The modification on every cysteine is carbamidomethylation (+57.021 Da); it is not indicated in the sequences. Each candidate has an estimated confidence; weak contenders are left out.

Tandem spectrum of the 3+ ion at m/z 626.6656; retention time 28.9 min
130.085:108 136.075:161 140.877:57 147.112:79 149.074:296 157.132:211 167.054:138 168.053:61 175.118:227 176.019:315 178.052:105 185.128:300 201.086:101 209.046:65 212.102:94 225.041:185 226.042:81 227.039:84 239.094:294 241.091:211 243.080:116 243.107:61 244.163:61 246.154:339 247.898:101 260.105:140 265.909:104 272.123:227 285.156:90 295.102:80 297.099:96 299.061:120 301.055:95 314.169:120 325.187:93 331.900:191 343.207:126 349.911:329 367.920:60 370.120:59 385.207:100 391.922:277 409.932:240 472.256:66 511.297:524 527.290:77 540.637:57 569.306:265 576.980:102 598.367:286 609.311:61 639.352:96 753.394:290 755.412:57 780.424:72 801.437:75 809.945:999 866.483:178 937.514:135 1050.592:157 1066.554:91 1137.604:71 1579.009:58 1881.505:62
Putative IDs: {"MQPIERPVETKPPEAR": "highly likely"}
Molecular formula: C81H136N24O25S
Intensity explained: 23%
Bonds covered: 5 of 15
Protein's organism: Nitrospira moscoviensis
Precursor neutral mass: 1876.975 Da
Stretches of unproven order: M1-Q2, P3-K11, P13-E14
Explained peaks: 175.12 [y1], 243.08 [b2-NH3], 246.15 [y2], 260.11 [b2], 285.16 [y5 2+], 472.26 [y4], 569.31 [y5], 780.42 [y7-H2O], 801.44 [y14-NH3 2+], 809.95 [y14 2+]
Likely also present: IAEALNQPAPAR (2+), giving 185.13 [b2], 314.17 [b3], 343.21 [y3], 385.21 [b4], 511.30 [y5], 639.35 [y6], 753.39 [y7], 866.48 [y8], 937.51 [y9], 1066.55 [y10]

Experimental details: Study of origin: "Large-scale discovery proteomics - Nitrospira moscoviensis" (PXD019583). Taxon: Nitrospira moscoviensis. Recorded for this sample: run type: fraction series; strain: M-1; genome: NZ_CP011801.1; material: cells; medium: NOB mineral salts medium with nitrite; setting: membrane bioreactor, steady state; extract: soluble protein fraction, high pH reversed-phase fractionated; fraction: high pH fraction 3. The proteins were cleaved with trypsin. Mass spectrometer: Q Exactive.